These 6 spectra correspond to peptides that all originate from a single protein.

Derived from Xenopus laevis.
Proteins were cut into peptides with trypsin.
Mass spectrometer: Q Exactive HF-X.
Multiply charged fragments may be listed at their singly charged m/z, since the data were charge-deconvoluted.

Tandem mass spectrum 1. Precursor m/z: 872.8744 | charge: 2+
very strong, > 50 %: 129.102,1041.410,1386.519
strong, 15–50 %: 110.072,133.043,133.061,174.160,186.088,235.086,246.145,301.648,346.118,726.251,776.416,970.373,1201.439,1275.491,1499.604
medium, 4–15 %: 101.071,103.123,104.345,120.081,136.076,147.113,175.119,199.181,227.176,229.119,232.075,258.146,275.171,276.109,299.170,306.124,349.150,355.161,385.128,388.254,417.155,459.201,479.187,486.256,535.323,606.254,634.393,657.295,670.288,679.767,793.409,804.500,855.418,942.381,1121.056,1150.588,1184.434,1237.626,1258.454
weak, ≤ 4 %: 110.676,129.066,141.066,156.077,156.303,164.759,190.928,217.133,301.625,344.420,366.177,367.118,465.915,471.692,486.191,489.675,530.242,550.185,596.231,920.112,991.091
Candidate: SC[Carbamidomethyl]HPEDPFAC[Carbamidomethyl]GQILN (99%)
Fragment annotation: 101.071 [imm(Q)], 110.072 [imm(H)], 120.081 [imm(F)], 133.043 [imm(C(cam))], 133.061 [y1], 186.088 [int(GQ)], 199.181 [int(IL-CO)], 227.176 [int(IL)], 229.119 [y2-NH3], 232.075 [int(AC[Carbamidomethyl])], 246.145 [y2], 299.170 [int(GQI)], 346.118 [int(C[Carbamidomethyl]GQ)], 367.118 [b3-H2O], 385.128 [b3], 417.155 [int(AC[Carbamidomethyl]GQ)], 459.201 [int(C[Carbamidomethyl]GQI)], 479.187 [int(HPED)], 726.251 [b6], 942.381 [a8], 970.373 [b8], 1041.410 [b9], 1201.439 [b10], 1258.454 [b11], 1386.519 [b12], 1499.604 [b13]

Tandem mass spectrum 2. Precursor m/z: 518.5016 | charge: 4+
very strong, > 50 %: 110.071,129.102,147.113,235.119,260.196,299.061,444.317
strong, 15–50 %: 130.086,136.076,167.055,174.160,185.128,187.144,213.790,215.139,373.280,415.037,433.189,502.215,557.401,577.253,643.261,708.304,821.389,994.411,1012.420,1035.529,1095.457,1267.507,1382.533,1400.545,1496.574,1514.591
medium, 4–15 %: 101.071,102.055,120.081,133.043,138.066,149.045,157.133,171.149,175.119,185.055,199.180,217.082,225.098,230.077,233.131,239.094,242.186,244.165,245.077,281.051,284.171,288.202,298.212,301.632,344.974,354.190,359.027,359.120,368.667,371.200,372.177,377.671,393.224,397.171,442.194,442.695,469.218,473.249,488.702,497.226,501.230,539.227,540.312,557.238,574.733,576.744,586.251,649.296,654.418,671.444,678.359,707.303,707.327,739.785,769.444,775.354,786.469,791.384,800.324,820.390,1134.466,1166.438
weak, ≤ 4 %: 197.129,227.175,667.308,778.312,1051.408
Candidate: HPHTGHSEETGDN[Deamidated]NLALLK (98%)
Fragment annotation: 102.055 [imm(E)], 110.071 [imm(H)], 129.102 [y1-H2O], 130.086 [y1-NH3], 147.113 [y1], 157.133 [int(LA-CO)], 185.128 [int(LA)], 187.144 [y3++], 199.180 [int(LL-CO)], 217.082 [int(SE)], 225.098 [int(HS)], 227.175 [int(LL)], 230.077 [int(N[Deamidated]N)], 235.119 [b2], 242.186 [y2-H2O], 260.196 [y2], 298.212 [int(LAL)], 368.667 [b7-H2O++], 372.177 [b3], 373.280 [y3], 377.671 [b7++], 433.189 [b8-H2O++], 442.194 [b8++], 444.317 [y4], 557.238 [b10++], 557.401 [y5], 576.744 [b11-H2O++], 643.261 [b12++], 649.296 [b6-H2O], 654.418 [y6-NH3], 667.308 [b6], 671.444 [y6], 769.444 [y7-NH3], 786.469 [y7], 994.411 [b9-H2O], 1012.420 [b9], 1095.457 [b10-H2O], 1267.507 [b12-H2O], 1382.533 [b13-H2O], 1400.545 [b13], 1496.574 [b14-H2O], 1514.591 [b14]

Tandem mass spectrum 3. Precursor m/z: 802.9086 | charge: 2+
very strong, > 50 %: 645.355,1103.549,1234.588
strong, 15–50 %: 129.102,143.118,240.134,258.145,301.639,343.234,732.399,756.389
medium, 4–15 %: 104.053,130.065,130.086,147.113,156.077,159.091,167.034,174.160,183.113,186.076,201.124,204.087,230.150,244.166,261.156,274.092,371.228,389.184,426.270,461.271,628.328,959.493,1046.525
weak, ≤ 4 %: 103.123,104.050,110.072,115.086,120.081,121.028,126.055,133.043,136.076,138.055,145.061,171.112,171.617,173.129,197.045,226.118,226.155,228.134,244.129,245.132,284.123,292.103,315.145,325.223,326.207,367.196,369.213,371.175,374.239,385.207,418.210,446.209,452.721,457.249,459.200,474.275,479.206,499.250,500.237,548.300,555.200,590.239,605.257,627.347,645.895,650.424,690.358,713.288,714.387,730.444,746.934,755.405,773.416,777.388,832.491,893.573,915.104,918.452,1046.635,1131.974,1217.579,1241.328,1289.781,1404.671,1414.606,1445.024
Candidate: LSGIMGSWQPSSLNK (99%)
Fragment annotation: 104.053 [imm(M)], 129.102 [y1-H2O], 130.086 [y1-NH3], 143.118 [int(GI-CO)], 145.061 [int(SG)], 147.113 [y1], 159.091 [imm(W)], 171.112 [int(GI)], 173.129 [a2], 183.113 [b2-H2O], 201.124 [b2], 226.118 [int(QP)], 228.134 [int(LN)], 230.150 [a3], 240.134 [b3-H2O], 244.129 [y2-NH3], 245.132 [int(IM)], 258.145 [b3], 261.156 [y2], 315.145 [int(WQ)], 343.234 [a4], 371.228 [b4], 374.239 [y3], 385.207 [int(PSSL)], 389.184 [int(SGIM)], 459.200 [int(GSWQ)], 461.271 [y4], 499.250 [int(PSSLN)], 548.300 [y5], 627.347 [y6-H2O], 628.328 [y6-NH3], 645.355 [y6], 755.405 [y7-H2O], 756.389 [y7-NH3], 773.416 [y7], 959.493 [y8], 1046.525 [y9], 1103.549 [y10], 1234.588 [y11]

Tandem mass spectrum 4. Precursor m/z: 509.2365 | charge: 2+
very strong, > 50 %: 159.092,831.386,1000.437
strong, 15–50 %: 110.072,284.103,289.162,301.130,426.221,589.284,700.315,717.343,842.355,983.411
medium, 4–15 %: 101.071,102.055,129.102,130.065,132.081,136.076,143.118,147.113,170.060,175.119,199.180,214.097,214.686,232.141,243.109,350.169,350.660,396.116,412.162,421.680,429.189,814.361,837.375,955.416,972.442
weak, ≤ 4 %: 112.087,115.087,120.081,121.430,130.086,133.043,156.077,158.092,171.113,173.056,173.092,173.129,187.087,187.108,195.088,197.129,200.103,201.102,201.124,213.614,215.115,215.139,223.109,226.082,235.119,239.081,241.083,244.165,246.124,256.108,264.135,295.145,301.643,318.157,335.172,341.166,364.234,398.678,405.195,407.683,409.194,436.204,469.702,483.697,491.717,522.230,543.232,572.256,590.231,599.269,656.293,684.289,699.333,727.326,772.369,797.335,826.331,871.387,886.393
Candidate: WNQYHGGR (99%)
Fragment annotation: 101.071 [imm(Q)], 110.072 [imm(H)], 112.087 [imm(R-NH3)], 136.076 [imm(Y)], 158.092 [y1-NH3], 159.092 [imm(W)], 175.119 [y1], 195.088 [int(HG)], 213.614 [y4++], 215.115 [y2-NH3], 232.141 [y2], 243.109 [int(NQ)], 284.103 [b2-NH3], 289.162 [y3], 295.145 [y5++], 301.130 [b2], 350.660 [y6-NH3++], 407.683 [y7-NH3++], 409.194 [y4-NH3], 412.162 [b3-NH3], 426.221 [y4], 429.189 [b3], 543.232 [int(NQYH)], 572.256 [y5-NH3], 589.284 [y5], 700.315 [y6-NH3], 717.343 [y6], 814.361 [y7-NH3], 826.331 [b7-NH3], 831.386 [y7]

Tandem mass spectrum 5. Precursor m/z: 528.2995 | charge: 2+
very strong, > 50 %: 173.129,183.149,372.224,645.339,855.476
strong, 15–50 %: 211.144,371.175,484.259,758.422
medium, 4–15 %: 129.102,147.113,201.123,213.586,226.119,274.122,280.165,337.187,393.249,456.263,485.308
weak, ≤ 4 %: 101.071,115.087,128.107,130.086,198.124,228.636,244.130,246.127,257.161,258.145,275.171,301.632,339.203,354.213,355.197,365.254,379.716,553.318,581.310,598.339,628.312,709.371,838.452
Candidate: SLPIC[Carbamidomethyl]IPQK (99%)
Fragment annotation: 101.071 [imm(Q)], 129.102 [y1-H2O], 130.086 [y1-NH3], 147.113 [y1], 173.129 [a2], 183.149 [int(LP-CO)], 198.124 [int(PQ-CO)], 201.123 [b2], 211.144 [int(LP)], 226.119 [int(PQ)], 246.127 [int(IC[Carbamidomethyl]-CO)], 257.161 [y2-H2O], 258.145 [y2-NH3], 274.122 [int(IC[Carbamidomethyl])], 275.171 [y2], 280.165 [b3-H2O], 339.203 [int(IPQ)], 354.213 [y3-H2O], 355.197 [y3-NH3], 371.175 [int(PIC[Carbamidomethyl])], 372.224 [y3], 379.716 [y6++], 393.249 [b4-H2O], 484.259 [int(LPIC[Carbamidomethyl])], 485.308 [y4], 581.310 [int(PIC[Carbamidomethyl]IP)], 628.312 [y5-NH3], 645.339 [y5], 709.371 [int(PIC[Carbamidomethyl]IPQ)], 758.422 [y6], 838.452 [y7-NH3], 855.476 [y7]

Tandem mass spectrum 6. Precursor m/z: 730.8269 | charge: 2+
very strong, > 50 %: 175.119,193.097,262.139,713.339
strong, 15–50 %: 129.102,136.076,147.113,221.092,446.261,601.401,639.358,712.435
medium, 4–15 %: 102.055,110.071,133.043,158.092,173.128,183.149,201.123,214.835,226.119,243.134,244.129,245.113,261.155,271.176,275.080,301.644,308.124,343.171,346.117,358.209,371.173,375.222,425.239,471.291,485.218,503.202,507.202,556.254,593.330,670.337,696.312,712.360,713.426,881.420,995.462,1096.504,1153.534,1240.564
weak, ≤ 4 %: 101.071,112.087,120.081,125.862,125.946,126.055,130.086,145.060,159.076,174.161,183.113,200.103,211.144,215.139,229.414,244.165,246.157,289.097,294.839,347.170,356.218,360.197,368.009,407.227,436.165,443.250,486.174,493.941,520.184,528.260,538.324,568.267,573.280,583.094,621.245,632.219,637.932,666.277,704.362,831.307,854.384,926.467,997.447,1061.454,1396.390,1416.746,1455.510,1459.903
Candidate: GYSGTNC[Carbamidomethyl]QFAIN[Deamidated]K (99%)
Fragment annotation: 101.071 [imm(Q)], 120.081 [imm(F)], 129.102 [y1-H2O], 130.086 [y1-NH3], 133.043 [imm(C(cam))], 136.076 [imm(Y)], 147.113 [y1], 193.097 [a2], 221.092 [b2], 244.129 [y2-H2O], 245.113 [y2-NH3], 262.139 [y2], 308.124 [b3], 347.170 [int(QFA)], 375.222 [y3], 436.165 [int(C[Carbamidomethyl]QF)], 446.261 [y4], 507.202 [int(C[Carbamidomethyl]QFA)], 568.267 [y10-H2O++], 593.330 [y5], 704.362 [y6-NH3], 881.420 [y7], 995.462 [y8], 1096.504 [y9], 1153.534 [y10], 1240.564 [y11]

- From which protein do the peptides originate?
  Vitamin K-dependent protein Z (proz.L, A0A1L8HH14).

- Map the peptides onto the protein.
  WNQYHGGR (82-89), GYSGTNCQFAINK (116-128), SCHPEDPFACGQILN (166-180), HPHTGHSEETGDNNLALLK (259-277), SLPICIPQK (288-296), LSGIMGSWQPSSLNK (381-395).

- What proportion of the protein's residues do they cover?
  They cover 19% of the protein, 79 of its 415 residues.